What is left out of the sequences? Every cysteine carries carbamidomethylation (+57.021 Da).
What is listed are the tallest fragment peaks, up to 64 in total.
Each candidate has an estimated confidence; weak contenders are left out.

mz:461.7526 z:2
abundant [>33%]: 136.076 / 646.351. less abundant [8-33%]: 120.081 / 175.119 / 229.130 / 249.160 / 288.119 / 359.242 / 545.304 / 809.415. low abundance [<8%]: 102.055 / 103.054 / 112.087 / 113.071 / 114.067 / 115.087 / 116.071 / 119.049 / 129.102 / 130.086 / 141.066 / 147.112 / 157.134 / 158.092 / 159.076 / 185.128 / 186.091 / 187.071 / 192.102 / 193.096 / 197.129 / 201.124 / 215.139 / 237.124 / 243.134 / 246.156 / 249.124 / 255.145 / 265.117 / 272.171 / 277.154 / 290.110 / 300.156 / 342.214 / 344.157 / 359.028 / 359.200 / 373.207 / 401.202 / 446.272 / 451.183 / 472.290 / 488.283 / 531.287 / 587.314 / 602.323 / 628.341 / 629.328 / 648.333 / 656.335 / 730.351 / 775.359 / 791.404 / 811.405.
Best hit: IYTGEIAR - very strong, 99%
PTMs: none
Formula: C41H67N11O13
Intensity explained: 73%
Cleavages seen: 7 of 7
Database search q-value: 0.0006
Explained peaks: 102.055 immonium E | 112.087 immonium R-17 | 136.076 immonium Y | 141.066 int TG-18 | 157.134 int IA-28 | 158.092 y1-17 | 159.076 int TG | 175.119 y1 | 185.128 int IA | 187.071 int GE | 215.139 int EI-28 | 229.130 y2-17 | 237.124 int YT-28 | 243.134 int EI | 246.156 y2 | 249.160 a2 | 265.117 int YT | 277.154 b2 | 288.119 int TGE | 300.156 int GEI | 342.214 y3-17 | 359.242 y3 | 401.202 int TGEI | 451.183 int YTGE | 488.283 y4 | 545.304 y5 | 628.341 y6-18 | 629.328 y6-17 | 646.351 y6 | 791.404 y7-18 | 809.415 y7

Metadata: Sample source (organism): Drosophila melanogaster. Conditions of this sample: extract: affinity pull-down. Proteolysis: trypsin. Run on Q Exactive, fragmented with HCD.